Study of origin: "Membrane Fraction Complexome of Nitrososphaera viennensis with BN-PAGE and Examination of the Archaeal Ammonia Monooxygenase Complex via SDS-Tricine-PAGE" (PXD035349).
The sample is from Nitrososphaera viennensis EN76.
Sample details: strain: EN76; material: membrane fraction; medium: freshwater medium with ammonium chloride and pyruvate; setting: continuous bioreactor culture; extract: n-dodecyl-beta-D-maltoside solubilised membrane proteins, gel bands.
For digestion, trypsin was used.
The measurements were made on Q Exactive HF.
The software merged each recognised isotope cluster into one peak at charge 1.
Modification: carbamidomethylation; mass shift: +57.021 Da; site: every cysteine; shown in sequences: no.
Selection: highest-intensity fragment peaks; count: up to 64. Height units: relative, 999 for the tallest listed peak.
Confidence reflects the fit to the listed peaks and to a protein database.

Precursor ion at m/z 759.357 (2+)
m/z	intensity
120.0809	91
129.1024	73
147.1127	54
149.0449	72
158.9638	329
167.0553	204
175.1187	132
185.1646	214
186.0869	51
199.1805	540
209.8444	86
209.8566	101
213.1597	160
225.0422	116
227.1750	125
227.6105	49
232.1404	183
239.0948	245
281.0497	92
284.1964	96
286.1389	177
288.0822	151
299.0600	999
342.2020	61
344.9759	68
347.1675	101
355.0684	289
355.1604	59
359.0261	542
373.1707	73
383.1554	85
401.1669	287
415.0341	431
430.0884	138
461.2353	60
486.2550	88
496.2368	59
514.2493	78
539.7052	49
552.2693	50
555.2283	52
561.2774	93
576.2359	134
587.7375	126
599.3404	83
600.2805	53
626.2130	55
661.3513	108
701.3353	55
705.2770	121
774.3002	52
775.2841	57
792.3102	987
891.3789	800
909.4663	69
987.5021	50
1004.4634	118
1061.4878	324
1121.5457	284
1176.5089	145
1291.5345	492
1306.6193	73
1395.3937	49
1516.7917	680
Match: LLDDGLVSENDDGR
Chance of being right: 0.99
Modifications: none; Theoretical neutral mass: 1516.7005 Da; Share of listed intensity explained: 44%; Bond coverage: 11 of 13; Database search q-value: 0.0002
Fragment matches: {"792.3102": "y7", "891.3789": "y8", "199.1805": "a2", "1291.5345": "y12", "1061.4878": "y10", "401.1669": "internal LDDG", "232.1404": "y2", "286.1389": "internal DGL", "288.0822": "internal DDG", "1176.5089": "y11", "576.2359": "y5", "175.1187": "y1", "227.1750": "b2", "705.2770": "y6", "1004.4634": "y9", "347.1675": "y3", "486.2550": "a5", "514.2493": "b5", "342.2020": "b3", "496.2368": "b5-H2O", "775.2841": "y7-NH3", "774.3002": "y7-H2O"}